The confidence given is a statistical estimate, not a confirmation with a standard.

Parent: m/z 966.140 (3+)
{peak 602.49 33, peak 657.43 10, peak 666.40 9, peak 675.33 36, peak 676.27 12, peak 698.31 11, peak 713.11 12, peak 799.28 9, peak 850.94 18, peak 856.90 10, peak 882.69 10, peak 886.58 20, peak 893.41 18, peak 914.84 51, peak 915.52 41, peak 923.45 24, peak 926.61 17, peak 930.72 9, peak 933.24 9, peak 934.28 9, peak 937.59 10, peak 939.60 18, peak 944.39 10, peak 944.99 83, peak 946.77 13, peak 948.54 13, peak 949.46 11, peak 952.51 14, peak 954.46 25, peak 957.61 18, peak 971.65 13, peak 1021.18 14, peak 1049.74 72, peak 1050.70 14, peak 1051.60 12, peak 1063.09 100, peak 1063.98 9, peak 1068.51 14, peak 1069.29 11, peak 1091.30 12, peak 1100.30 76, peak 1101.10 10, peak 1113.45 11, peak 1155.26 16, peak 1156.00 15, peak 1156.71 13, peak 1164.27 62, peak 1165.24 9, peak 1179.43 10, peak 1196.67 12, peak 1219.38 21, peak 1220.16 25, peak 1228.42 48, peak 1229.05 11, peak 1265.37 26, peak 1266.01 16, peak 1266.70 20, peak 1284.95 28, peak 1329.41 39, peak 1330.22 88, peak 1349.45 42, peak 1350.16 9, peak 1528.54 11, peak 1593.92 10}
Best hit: AQELQQTGVLGAFESSFWHM[Oxidation]QEK[TMT6plex] (confidence 0.98)
Mods: oxidation on M20 and a TMT 6/10/11-plex tag on K23
Calculated monoisotopic mass: 2895.4064 Da
Explained intensity: 34%
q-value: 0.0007
Taxon: Homo sapiens
Measured neutral mass: 2895.398 Da
Explained peaks: 1100.30 y17(2+); 1049.74 y16(2+); 1164.27 y18(2+); 914.84 y13(2+); 1228.42 y19(2+); 1349.45 y21(2+); 1284.95 y20(2+); 886.58 y12(2+); 850.94 y11(2+); 1068.51 b10; 1021.18 y15(2+); 971.65 y14(2+); 713.11 y9(2+); 1196.67 b12 or b21(2+); 698.31 b6; 799.28 b7

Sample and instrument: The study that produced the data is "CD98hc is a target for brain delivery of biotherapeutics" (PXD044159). The biological material was derived from Homo sapiens. Digestion: trypsin. Acquisition: CID on Orbitrap Fusion. Fragment masses are of low resolution, good to about 0.5 m/z.